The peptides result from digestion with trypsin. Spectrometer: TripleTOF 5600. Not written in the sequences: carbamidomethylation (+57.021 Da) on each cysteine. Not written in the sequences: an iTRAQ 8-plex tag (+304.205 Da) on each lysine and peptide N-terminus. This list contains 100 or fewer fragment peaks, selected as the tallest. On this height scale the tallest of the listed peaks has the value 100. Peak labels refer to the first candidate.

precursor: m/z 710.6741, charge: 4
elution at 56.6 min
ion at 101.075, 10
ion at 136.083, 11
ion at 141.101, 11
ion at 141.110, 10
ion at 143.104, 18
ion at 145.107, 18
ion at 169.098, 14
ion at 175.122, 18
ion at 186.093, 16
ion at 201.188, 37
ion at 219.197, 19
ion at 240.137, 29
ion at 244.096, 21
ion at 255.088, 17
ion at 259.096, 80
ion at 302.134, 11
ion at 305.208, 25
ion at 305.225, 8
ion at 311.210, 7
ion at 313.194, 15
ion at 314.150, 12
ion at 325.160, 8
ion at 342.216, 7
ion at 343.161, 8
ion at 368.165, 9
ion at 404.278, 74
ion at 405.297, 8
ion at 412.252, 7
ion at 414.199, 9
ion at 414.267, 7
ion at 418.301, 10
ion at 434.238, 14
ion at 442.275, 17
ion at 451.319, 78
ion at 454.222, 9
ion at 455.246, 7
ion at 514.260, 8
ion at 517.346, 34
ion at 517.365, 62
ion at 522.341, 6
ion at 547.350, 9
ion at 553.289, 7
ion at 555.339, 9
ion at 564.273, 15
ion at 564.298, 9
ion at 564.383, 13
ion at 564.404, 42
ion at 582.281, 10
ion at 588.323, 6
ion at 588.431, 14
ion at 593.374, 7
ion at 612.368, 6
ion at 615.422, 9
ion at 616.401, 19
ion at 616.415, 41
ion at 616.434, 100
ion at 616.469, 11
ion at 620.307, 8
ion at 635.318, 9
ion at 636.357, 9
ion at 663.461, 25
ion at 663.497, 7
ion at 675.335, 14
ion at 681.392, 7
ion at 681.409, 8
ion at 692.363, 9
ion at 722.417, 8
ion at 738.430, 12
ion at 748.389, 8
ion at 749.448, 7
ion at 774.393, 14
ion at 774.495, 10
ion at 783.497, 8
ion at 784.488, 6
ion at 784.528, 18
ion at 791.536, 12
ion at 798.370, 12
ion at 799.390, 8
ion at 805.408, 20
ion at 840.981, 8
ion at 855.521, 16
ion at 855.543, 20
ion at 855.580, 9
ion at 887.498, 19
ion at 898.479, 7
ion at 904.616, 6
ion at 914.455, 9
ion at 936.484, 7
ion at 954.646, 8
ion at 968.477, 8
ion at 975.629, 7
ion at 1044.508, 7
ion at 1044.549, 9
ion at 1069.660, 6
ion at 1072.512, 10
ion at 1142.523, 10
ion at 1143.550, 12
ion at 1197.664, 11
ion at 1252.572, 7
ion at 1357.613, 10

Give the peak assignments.
451.319: y1+; 564.404: y2+; 663.461: y3+; 791.536: y4+; 904.616: y5+; 404.278: b1+; 517.365: b2+; 616.434: b3+; 784.528: b5+; 954.646: b7+; 1069.660: b8+; 774.495: y4-NH3+; 588.431: a3+; 240.137: PAA internal; 343.161: VDQ internal; 414.199: AVDQ internal

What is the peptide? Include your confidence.
VLVPAAVDQVQGQALAALQVLK - 0.99

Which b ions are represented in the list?
b1, b2, b3, b5, b7 and b8.

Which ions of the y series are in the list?
y1, y2, y3, y4 and y5.